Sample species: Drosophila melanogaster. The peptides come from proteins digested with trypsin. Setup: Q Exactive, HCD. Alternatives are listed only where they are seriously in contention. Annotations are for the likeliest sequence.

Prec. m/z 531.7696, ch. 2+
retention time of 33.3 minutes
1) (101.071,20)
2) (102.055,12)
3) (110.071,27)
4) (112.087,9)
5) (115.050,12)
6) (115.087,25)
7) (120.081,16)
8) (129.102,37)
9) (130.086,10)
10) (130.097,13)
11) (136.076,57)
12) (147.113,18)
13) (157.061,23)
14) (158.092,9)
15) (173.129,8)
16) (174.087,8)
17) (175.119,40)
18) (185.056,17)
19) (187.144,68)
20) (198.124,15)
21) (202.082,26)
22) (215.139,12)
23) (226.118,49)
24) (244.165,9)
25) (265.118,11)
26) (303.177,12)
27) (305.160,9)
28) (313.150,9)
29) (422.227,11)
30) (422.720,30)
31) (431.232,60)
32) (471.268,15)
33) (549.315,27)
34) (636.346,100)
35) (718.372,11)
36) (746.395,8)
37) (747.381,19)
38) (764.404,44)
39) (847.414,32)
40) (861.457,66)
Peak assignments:
175.119: y1 +R
549.315: y5
636.346: y6 +S
764.404: y7 +Q
861.457: y8 +P
431.232: y8(2+)
202.082: b2 +SN
158.092: y1-NH3
305.160: y2-NH3
746.395: y7-H2O
747.381: y7-NH3
422.227: y8-H2O(2+)
422.720: y8-NH3(2+)
185.056: b2-NH3
174.087: a2
115.050: int. GG
198.124: int. PQ-CO
226.118: int. PQ
313.150: int. PQS
101.071: imm Q
112.087: imm R-NH3
120.081: imm F
Proposed peptides:
1. SNPQSGGIFR | 0.99
Modifications: none
Formula: C45H71N15O15
Calculated monoisotopic mass: 1061.5254 Da
Mass error: -0.7 ppm
Explained intensity: 60%
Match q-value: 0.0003
Precursor neutral mass: 1061.525 Da